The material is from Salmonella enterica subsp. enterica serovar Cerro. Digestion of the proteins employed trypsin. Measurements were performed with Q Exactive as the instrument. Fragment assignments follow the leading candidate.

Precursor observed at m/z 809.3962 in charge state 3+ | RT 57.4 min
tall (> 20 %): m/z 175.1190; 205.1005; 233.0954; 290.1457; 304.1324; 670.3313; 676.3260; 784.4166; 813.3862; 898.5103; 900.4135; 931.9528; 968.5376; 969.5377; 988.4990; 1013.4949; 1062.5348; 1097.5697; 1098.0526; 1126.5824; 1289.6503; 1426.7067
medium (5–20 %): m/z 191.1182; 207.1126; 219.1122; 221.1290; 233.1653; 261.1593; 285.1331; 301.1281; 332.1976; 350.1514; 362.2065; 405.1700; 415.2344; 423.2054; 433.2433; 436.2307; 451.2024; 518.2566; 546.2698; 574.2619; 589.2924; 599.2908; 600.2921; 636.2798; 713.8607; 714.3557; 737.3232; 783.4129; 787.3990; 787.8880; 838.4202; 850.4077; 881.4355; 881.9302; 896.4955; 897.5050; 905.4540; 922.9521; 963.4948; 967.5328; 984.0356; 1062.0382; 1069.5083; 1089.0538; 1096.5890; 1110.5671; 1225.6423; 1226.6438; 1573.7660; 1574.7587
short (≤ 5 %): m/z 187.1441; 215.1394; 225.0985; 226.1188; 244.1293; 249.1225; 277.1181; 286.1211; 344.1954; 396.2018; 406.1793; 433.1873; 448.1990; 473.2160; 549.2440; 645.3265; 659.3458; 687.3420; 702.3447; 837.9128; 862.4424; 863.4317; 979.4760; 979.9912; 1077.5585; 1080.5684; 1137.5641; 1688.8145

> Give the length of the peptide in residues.
Its length is 21 residues.

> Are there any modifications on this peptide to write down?
None to report.

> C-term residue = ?
Arginine, written R.

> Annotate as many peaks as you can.
y1 +R (175.1190), y2 +D (290.1457), y3 +D (405.1700), y4 +I (518.2566), y5 +A (589.2924), y6 +S (676.3260), y7 +H (813.3862), y8 +S (900.4135), y9 +L (1013.4949), y10 +L (1126.5824), y11 +Y (1289.6503), y11++ (645.3265), y12 +H (1426.7067), y12++ (713.8607), y13 +F (1573.7660), y13++ (787.3990), y14++ +T (837.9128), y15++ +S (881.4355), y16++ +T (931.9528), y17++ +L (988.4990), y18++ +F (1062.0382), b2 +TM (233.0954), b3 +A (304.1324), b4 +F (451.2024), y16-H2O++ (922.9521), y17-NH3++ (979.9912), b3-H2O (286.1211), b4-H2O (433.1873), b5-H2O (546.2698), a2 (205.1005), a4 (423.2054), internal LT-CO (187.1441), internal AF-CO (191.1182), internal LT (215.1394), internal AF (219.1122), internal TF-CO (221.1290), internal SH (225.0985), internal FL-CO (233.1653), internal TF (249.1225), internal FL (261.1593), internal FH (285.1331), internal HY (301.1281), internal AFL (332.1976), internal FLT-H2O (344.1954), internal MAF (350.1514), internal FLT (362.2065), internal AFLT (433.2433), internal FHY (448.1990), internal STFH (473.2160), internal TFHY (549.2440), y12++ 13C (714.3557), y14++ 13C (838.4202), y15++ 13C (881.9302), y18++ 13C (1062.5348), y13 13C (1574.7587)

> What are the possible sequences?
TMAFLTSTFHYLLSHSAIDDR, high, 99%
Probable second peptide in the scan: VGSFEQALIAYFNR/2 at m/z 807.92, with b3 (244.1293), y3 (436.2307), y4 (599.2908), y5 (670.3313), y6 (783.4129), y7 (896.4955), y8 (967.5328)